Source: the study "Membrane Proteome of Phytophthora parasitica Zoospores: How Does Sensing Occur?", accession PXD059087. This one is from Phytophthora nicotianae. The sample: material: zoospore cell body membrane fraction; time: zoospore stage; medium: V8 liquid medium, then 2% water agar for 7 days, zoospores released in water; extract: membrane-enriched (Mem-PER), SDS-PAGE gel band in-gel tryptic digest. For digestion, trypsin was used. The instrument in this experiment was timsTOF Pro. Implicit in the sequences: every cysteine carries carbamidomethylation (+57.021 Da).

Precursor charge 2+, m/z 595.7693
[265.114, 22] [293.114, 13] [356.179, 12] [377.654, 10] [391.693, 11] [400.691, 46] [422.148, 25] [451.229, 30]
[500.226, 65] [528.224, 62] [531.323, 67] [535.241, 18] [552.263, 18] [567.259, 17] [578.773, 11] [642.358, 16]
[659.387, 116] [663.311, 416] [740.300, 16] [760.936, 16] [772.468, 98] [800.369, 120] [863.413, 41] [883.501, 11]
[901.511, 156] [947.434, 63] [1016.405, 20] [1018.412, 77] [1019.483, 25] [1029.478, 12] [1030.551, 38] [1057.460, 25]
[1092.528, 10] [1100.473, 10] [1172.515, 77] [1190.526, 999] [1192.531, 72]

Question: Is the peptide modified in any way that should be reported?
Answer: No.

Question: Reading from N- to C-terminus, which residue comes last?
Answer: R, that is, arginine.

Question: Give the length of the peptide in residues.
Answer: 10 residues in total.

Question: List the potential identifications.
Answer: GDAFHPDFER
Assignment confidence: confident, 99%

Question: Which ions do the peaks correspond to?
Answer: {"400.69": "y6(2+)", "451.23": "y3", "500.23": "a5", "528.22": "b5", "567.26": "y9(2+)", "663.31": "y5", "740.30": "b7", "800.37": "y6", "947.43": "y7", "1016.41": "b9", "1190.53": "precursor"}

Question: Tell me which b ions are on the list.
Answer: b5, b7 and b9.